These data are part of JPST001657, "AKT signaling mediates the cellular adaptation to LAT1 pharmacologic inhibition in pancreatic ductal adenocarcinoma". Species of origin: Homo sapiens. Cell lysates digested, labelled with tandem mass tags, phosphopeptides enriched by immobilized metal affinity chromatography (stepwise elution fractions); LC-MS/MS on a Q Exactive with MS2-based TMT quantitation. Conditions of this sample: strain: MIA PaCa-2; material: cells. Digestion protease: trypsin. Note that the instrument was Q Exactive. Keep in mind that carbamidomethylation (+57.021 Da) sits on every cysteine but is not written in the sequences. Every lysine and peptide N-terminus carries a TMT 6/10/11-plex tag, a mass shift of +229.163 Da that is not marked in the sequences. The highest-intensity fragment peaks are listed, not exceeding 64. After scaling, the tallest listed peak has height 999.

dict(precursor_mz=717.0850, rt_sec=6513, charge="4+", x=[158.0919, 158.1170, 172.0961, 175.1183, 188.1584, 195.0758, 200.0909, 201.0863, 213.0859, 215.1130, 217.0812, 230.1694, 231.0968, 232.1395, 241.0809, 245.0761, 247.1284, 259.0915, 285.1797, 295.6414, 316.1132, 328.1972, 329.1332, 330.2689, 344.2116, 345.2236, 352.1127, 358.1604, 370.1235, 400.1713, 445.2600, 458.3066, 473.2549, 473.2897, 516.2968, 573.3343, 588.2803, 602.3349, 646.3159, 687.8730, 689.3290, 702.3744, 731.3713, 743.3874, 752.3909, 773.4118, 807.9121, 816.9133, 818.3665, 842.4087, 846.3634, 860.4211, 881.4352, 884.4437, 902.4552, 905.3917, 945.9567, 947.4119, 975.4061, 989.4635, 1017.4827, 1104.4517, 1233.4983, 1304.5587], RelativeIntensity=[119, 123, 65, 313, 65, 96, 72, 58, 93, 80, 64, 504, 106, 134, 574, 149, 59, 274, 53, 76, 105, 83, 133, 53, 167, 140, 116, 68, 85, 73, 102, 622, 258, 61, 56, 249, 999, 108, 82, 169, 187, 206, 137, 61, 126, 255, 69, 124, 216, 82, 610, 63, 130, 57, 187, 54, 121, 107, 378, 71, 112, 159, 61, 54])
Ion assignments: 175.12 = y1, 232.14 = y2, 345.22 = y3, 458.31 = y4, 573.33 = y5, 702.37 = y6, 773.41 = y7, 902.46 = y8, 1017.48 = y9, 687.87 = y10^2, 752.39 = y11^2, 816.91 = y12^2, 881.44 = y13^2, 945.96 = y14^2, 344.21 = b1, 473.25 = b2, 588.28 = b3, 846.36 = b5, 975.41 = b6, 1104.45 = b7, 1233.50 = b8, 158.09 = y1-17, 215.11 = y2-17, 328.20 = y3-17, 884.44 = y8-18, 743.39 = y11-18^2, 807.91 = y12-18^2, 445.26 = a2, 818.37 = a5, 947.41 = a6, 201.09 = int. EA, 217.08 = int. ED-28, 231.10 = int. EE-28, 241.08 = int. EE-18, 245.08 = int. ED, 259.09 = int. EE, 316.11 = int. DEA, 358.16 = int. EDL, 473.29 = int. KD, 602.33 = int. EKD, 731.37 = int. EEKD, 230.17 = intact tag
Candidate: NEDEEEEEEEKDEAEDLLGR [99%]
Monoisotopic mass: 2864.3089 Da | Intensity explained: 83% | Bond coverage: 18 of 19 | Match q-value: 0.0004 | From protein: FACT complex subunit SPT16 (SUPT16H, Q9Y5B9) | Position in protein: 434-453 | Neutral mass: 2864.311 Da